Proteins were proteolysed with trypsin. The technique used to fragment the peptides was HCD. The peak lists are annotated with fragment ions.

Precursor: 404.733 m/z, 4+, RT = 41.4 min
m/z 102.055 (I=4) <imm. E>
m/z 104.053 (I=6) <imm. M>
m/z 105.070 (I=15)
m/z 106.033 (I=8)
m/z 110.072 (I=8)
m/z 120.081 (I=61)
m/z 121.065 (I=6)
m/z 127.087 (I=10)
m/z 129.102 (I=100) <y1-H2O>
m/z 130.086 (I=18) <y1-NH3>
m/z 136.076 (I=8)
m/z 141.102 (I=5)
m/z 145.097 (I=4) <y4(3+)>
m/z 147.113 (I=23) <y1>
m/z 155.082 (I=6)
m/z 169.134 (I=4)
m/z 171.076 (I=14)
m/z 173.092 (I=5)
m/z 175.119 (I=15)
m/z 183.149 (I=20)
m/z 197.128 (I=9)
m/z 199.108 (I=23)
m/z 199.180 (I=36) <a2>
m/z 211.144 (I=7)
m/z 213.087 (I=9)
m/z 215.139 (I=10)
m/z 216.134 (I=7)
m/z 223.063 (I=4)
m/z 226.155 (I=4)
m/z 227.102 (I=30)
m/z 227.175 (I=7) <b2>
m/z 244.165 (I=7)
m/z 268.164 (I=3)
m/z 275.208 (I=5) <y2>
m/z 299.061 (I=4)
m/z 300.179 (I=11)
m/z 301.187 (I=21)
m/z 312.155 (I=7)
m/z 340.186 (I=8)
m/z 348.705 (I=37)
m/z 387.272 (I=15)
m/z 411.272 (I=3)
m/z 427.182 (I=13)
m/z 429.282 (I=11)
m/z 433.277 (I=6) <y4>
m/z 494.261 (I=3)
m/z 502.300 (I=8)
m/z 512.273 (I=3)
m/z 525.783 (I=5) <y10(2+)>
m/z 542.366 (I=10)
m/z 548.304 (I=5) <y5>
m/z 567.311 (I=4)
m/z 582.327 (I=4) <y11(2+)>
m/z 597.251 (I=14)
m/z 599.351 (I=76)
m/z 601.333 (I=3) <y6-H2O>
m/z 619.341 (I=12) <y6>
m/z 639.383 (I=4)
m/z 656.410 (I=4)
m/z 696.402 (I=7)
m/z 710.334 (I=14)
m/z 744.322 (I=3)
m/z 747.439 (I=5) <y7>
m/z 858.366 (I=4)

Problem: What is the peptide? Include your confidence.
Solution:
1. IIPEITAMKADASKK	near certain, 99%

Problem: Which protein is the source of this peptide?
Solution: DNA topoisomerase 2-beta (TOP2B, Q02880), residues 1242 to 1256.

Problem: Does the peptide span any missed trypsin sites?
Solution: 2, namely after K9 and K14.

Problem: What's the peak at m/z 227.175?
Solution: m/z 227.175 is b2: the first 2 residues (II), charge 1+.